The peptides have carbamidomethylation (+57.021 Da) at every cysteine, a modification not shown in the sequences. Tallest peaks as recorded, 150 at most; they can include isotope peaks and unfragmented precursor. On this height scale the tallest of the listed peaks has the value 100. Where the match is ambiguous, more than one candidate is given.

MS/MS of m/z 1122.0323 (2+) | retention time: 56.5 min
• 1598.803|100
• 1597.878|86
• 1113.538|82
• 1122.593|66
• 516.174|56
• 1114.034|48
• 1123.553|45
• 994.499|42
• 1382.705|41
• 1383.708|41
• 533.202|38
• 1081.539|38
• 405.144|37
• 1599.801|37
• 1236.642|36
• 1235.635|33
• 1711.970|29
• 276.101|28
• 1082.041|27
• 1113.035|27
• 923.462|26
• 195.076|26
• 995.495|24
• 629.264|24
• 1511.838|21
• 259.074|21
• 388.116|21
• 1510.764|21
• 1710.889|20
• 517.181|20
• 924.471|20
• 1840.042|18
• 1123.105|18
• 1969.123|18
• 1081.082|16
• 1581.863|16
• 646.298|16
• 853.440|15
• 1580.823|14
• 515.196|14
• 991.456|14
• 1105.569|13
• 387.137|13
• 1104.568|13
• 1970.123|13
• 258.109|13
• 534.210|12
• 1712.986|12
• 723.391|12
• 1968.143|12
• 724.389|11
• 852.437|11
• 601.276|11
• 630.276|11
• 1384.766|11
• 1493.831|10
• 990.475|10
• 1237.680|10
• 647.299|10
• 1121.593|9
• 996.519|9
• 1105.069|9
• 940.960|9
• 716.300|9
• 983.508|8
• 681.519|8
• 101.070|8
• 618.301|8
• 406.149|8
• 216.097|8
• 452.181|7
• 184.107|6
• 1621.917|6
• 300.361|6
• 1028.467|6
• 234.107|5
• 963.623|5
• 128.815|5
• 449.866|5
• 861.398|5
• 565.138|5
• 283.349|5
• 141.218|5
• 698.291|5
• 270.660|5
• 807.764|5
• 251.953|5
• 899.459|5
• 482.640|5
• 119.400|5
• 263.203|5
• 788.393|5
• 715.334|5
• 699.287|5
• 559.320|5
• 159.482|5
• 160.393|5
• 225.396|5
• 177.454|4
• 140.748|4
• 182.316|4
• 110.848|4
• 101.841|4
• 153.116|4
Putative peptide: QM[Oxidation]EQISQFLQAAERYGINT
Chance of being right: 90%
Modifications: oxidation on M2
Formula: C96H151N27O33S
Monoisotopic mass: 2242.0688 Da
Mass error: -8.4 ppm
Matched intensity: 47%
Bond coverage: 12 of 18
Protein match: Transgelin-2 (TAGLN2, P37802)
Location: 89-107
Measured neutral mass: 2242.050 Da
Order taken from the database: Q1-M2, L9-Q10, R14-I17, N18-T19
Ions assigned: y2 234.107 | y6 723.391 | y7 852.437 | y8 923.462 | y9 994.499 | y11 1235.635 | y12 1382.705 | y13 1510.764 | y15 1710.889 | b2 276.101 | b3 405.144 | b4 533.202 | b5 646.298 | y2-H2O 216.097 | b2-NH3 259.074 | b3-H2O 387.137 | b3-NH3 388.116 | b4-H2O 515.196 | b4-NH3 516.174 | b5-NH3 629.264 | b6-NH3 716.300 | a1 101.070 | precursor-H2O++ 1113.035 | precursor-NH3++ 1113.538 | internal EQ 258.109 | b3 isotope 406.149 | b4-NH3 isotope 517.181 | b4 isotope 534.210 | b5 isotope 647.299 | y8 isotope 924.471 | y9 isotope 995.495 | precursor-NH3++ isotope 1114.034 | y11 isotope 1236.642 | y12 isotope 1383.708

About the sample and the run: This sample is of Homo sapiens origin. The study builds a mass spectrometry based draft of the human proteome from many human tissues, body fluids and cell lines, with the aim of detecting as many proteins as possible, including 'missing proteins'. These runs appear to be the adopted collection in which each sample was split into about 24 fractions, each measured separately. Fragmentation: HCD.